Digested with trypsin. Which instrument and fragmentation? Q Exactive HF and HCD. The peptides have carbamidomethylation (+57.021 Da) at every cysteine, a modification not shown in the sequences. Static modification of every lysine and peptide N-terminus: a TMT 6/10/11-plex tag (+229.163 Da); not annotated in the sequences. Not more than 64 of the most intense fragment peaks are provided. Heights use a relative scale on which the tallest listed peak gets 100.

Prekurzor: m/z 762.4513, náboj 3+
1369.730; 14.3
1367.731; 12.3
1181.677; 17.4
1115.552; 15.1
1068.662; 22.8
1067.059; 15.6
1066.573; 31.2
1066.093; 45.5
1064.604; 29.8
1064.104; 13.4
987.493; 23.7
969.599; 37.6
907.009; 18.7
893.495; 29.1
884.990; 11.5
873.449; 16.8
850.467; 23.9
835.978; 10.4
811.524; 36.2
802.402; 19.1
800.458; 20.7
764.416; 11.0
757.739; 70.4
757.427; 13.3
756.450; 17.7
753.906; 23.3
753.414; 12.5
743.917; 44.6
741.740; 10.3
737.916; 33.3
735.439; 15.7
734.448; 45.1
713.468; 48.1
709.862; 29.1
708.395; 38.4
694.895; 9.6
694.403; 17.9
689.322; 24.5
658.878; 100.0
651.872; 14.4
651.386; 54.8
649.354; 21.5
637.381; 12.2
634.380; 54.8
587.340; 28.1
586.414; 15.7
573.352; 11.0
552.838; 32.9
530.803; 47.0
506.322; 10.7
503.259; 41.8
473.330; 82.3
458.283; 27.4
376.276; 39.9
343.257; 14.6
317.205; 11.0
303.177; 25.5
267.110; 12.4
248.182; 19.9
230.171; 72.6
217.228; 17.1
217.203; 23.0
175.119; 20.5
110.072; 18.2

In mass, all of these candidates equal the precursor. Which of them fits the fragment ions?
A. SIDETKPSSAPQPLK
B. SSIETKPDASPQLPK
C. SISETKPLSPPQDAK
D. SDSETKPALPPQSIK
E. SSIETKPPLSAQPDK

B, peptide SSIETKPDASPQLPK.

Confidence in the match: almost certain, 99%
Assignments: 376.28 is y1, 473.33 is y2, 586.41 is y3, 811.52 is y5, 969.60 is y7, 1181.68 is y9, 317.21 is b1, 552.84 is b6++, 658.88 is b8++, 694.40 is b9++, 737.92 is b10++, 850.47 is b12++, 907.01 is b13++, 756.45 is precursor-H2O+++, 230.17 is whole tag